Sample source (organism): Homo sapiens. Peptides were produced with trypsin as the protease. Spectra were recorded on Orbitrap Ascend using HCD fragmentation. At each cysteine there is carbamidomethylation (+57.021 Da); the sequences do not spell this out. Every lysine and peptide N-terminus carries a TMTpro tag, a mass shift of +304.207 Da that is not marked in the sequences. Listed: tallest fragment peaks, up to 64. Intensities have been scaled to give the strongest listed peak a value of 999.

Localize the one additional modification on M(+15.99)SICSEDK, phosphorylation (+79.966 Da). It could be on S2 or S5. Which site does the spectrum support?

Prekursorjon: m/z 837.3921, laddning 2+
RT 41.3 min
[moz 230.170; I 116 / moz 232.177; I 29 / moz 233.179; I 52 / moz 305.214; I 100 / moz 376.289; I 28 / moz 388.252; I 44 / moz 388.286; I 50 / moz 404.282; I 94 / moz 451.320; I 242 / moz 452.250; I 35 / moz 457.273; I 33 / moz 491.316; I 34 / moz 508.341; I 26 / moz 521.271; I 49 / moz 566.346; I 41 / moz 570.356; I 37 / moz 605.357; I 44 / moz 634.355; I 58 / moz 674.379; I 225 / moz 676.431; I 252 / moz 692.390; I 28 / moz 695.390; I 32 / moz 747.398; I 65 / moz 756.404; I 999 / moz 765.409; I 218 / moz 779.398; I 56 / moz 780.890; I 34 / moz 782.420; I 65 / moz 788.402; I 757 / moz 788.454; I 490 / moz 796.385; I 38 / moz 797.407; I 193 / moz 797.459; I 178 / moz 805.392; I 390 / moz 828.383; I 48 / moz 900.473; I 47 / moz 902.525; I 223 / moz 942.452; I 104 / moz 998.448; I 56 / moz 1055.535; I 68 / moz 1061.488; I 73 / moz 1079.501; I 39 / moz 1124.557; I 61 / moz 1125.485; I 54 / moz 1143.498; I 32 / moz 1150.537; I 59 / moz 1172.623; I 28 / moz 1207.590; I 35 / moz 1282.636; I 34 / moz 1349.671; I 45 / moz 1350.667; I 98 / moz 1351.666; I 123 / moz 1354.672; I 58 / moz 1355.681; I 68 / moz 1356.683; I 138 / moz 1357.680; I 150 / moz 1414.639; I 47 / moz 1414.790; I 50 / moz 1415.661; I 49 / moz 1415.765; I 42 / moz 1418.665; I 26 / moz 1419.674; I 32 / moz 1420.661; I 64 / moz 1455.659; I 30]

Fits S2, not S5: y(4) at 782.420, y(5) at 942.452 and y(6) at 1055.535. The site of modification is S2; the peptide is M(+15.99)S(+79.97)ICSEDK.

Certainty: high
Labelled peaks: 788.402 precursor-98^2+, 805.392 precursor-64^2+, 451.320 y(1), 942.452 y(5), 305.214 tag ion, 1055.535 y(6), 782.420 y(4), 1124.557 y(7)-98, 634.355 b(3)-98, 1125.485 b(7)-98, 521.271 b(2)-98, 828.383 precursor-18^2+, 566.346 y(2), 452.250 b(1), 695.390 y(3)